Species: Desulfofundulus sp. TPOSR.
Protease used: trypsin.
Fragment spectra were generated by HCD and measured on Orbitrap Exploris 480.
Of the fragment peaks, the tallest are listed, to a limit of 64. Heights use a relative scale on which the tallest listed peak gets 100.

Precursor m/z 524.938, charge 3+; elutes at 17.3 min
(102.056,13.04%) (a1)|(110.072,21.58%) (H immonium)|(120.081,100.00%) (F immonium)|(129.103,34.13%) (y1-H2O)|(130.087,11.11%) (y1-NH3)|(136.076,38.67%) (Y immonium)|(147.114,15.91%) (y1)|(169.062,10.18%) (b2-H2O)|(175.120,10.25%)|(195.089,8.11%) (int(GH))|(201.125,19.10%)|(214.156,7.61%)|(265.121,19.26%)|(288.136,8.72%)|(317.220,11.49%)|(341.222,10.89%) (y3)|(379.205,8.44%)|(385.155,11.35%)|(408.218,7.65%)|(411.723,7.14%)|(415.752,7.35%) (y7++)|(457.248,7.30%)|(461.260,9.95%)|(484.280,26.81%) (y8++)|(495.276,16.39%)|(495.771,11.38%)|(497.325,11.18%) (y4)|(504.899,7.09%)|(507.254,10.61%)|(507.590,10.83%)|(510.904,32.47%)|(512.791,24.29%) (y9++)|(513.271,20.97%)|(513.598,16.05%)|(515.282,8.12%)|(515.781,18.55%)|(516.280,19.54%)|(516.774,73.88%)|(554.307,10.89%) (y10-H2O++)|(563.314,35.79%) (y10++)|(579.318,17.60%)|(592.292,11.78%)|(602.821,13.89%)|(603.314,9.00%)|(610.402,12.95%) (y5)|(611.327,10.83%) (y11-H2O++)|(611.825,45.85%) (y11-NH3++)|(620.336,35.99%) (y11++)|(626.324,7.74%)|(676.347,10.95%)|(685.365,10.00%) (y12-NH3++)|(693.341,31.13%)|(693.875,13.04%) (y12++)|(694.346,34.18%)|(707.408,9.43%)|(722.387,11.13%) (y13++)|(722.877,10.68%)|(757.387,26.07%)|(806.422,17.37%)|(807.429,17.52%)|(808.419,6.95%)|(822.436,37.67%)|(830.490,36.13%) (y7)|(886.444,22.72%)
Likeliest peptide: EGFNTGHGYIRPPK
Assignment confidence: 99%
Formula: C71H105N21O20; Bond coverage: 11 of 13; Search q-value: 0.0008